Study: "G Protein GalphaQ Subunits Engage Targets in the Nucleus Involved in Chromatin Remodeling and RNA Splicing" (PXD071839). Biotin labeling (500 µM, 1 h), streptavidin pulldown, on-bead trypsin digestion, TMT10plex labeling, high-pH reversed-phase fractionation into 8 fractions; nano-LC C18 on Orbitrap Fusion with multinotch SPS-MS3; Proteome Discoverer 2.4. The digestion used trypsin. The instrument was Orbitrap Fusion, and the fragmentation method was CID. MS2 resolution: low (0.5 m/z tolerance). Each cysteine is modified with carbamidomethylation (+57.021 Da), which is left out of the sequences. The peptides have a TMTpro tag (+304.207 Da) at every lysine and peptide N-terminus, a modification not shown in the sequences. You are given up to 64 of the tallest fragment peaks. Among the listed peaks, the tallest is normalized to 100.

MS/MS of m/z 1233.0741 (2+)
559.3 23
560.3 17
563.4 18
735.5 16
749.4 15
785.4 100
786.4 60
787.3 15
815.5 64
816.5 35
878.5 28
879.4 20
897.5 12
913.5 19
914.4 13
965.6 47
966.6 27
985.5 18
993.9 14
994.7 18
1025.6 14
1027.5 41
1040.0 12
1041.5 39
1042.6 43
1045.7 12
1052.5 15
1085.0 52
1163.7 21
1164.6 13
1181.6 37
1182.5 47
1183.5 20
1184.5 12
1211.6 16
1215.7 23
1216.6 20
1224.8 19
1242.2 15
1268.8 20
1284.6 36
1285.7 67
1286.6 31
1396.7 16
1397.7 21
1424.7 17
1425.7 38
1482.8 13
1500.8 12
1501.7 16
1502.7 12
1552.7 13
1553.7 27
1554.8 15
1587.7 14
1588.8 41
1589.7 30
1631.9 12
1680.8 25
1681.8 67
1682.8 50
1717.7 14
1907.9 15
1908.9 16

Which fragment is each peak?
[(559.3, "y6"), (785.4, "y8"), (913.5, "y9"), (1041.5, "y11"), (1284.6, "y13"), (1500.8, "y15"), (1587.7, "y16"), (563.4, "b3"), (749.4, "b4"), (878.5, "b5"), (965.6, "b6"), (1052.5, "b7"), (1181.6, "b8"), (1424.7, "b10"), (1552.7, "b12"), (1680.8, "b13"), (1482.8, "y15-H2O"), (1163.7, "b8-H2O"), (1396.7, "y14-NH3 or a10"), (786.4, "y8 13C"), (914.4, "y9 13C"), (966.6, "b6 13C")]

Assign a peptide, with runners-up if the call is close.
{"SGNWESSEGWGAQPEGAGAQR": "99%"}